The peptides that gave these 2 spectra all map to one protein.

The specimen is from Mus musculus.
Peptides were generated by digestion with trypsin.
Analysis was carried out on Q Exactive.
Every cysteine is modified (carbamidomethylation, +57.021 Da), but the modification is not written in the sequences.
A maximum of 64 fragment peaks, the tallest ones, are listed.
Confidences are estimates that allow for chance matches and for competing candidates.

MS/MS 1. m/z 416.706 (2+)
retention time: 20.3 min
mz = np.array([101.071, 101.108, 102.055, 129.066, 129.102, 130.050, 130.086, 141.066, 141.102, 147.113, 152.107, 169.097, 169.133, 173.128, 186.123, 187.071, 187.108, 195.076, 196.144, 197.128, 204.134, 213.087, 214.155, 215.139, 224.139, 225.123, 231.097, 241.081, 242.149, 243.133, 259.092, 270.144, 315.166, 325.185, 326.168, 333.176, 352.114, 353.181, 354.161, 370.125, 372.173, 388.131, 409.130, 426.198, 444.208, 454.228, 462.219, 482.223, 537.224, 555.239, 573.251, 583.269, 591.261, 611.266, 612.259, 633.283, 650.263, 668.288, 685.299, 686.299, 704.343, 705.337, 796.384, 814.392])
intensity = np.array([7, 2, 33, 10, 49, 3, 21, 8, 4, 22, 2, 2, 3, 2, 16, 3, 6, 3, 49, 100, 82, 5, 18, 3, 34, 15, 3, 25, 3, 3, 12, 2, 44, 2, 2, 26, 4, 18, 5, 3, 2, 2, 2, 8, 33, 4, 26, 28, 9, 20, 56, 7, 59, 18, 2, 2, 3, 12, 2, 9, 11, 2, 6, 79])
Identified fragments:
101.07	a(1)
101.11	Imm-K
102.06	Imm-E
129.10	y(1)-H2O
130.09	y(1)-NH3
147.11	y(1)
186.12	y(2)-H2O
187.07	int EG
187.11	y(2)-NH3
204.13	y(2)
214.16	a(2)
215.14	int LE-CO
224.14	b(2)-H2O
225.12	b(2)-NH3
231.10	int EE-CO
241.08	int EE-H2O
242.15	b(2)
243.13	int LE
259.09	int EE
315.17	y(3)-H2O
333.18	y(3)
353.18	b(3)-H2O
372.17	int LEE
444.21	y(4)-H2O
462.22	y(4)
482.22	b(4)-H2O
573.25	y(5)-H2O
591.26	y(5)
611.27	b(5)-H2O
668.29	b(6)-H2O
686.30	b(6)
704.34	y(6)
Likeliest peptide: QLEEEGK
Estimated probability: 0.99

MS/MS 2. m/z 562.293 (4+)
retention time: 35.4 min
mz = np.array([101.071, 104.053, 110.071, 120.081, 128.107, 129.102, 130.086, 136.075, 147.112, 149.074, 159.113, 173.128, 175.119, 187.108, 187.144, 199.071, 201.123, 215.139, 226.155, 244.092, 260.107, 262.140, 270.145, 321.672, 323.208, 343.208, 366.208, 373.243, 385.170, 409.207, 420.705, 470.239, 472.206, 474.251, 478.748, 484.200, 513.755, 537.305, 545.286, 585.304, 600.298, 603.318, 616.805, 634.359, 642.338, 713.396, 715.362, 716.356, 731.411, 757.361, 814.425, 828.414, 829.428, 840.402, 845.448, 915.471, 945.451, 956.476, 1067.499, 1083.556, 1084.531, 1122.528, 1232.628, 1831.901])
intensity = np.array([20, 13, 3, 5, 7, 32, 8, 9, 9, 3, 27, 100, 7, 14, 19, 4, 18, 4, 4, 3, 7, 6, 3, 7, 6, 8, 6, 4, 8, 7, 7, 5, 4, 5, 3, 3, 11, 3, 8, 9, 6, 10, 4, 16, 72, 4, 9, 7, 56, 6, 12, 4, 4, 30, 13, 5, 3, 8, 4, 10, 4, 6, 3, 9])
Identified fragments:
101.07	Imm-Q
104.05	Imm-M
120.08	Imm-F
129.10	y(1)-H2O
130.09	y(1)-NH3
147.11	y(1)
173.13	a(2)
187.14	int TI-CO
201.12	b(2)
215.14	int TI
226.16	int PK
244.09	int DQ
260.11	int MQ
262.14	y(2)
323.21	int PPK
366.21	y(6)++
409.21	y(3)
472.21	int EDQV
478.75	y(8)-NH3++
537.31	y(4)
585.30	int PPKFD
616.81	y(10)++
634.36	y(5)
713.40	y(6)-H2O
731.41	y(6)
828.41	y(7)-NH3
845.45	y(7)
915.47	b(8)
956.48	y(8)-NH3
1083.56	y(9)-H2O
1084.53	y(9)-NH3
1232.63	y(10)
1831.90	y(15)
Likeliest peptide: TVTIKEDQVMQQNPPKFDK
Estimated probability: 0.99

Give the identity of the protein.
Myosin-6 (Myh6, Q02566).